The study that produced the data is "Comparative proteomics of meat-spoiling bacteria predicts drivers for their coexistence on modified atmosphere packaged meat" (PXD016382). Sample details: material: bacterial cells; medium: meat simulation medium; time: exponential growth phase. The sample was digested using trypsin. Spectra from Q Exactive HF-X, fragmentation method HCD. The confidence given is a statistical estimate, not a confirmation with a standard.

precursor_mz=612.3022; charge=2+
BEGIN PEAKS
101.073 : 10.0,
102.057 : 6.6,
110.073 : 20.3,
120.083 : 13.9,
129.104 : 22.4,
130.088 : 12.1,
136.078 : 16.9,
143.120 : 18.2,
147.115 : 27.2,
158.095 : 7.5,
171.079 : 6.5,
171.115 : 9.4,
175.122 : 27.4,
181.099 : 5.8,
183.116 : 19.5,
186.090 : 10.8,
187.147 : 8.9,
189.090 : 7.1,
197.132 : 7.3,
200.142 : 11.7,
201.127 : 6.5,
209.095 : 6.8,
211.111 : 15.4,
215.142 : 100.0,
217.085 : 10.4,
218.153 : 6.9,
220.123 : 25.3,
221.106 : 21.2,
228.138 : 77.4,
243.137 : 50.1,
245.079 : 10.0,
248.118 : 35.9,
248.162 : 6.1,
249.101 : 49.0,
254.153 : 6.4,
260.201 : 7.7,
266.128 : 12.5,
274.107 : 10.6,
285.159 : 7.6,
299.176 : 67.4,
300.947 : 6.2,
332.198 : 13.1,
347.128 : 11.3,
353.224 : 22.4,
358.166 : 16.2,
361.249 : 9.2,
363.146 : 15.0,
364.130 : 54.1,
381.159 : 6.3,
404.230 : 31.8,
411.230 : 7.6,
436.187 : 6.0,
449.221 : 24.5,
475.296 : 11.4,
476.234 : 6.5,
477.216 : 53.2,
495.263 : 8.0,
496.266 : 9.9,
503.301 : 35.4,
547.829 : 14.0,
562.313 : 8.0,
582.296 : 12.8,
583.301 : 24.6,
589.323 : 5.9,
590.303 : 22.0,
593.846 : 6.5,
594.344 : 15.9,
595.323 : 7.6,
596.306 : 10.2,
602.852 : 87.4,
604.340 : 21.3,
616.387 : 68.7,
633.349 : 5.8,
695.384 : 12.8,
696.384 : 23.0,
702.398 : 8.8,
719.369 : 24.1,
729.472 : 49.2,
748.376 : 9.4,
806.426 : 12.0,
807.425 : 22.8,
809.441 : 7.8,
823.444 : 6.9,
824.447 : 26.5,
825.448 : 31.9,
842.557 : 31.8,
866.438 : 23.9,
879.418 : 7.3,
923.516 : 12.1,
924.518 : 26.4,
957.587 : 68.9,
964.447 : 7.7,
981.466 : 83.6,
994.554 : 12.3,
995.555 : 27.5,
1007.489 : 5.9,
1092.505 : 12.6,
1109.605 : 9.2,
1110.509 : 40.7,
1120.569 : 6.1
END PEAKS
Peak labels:
147.115	y1 +K
260.201	y2 +L
361.249	y3 +T
475.296	y4 +N
604.340	y5 +E
719.369	y6 +D
866.438	y7 +F
981.466	y8 +D
1110.509	y9 +E
243.137	b2 +IE
358.166	b3 +D
129.104	y1-H2O
130.088	y1-NH3
964.447	y8-NH3
1092.505	y9-H2O
215.142	a2
102.057	immonium E
120.083	immonium F
Assignment: IEDFDENTLK, probability 99%
Mods: none
Precursor mass error: +14.8 ppm
Intensity explained: 24%
Bond coverage: 9 of 9
Precursor neutral mass: 1222.590 Da
Order taken from the database: none
Further peaks fit a co-eluting peptide: LNAVQLSYNAK [z=2] - y2 218.153, b2 228.138, b3 299.176, y3 332.198, y4 495.263, y5 582.296, y6 695.384, y7 823.444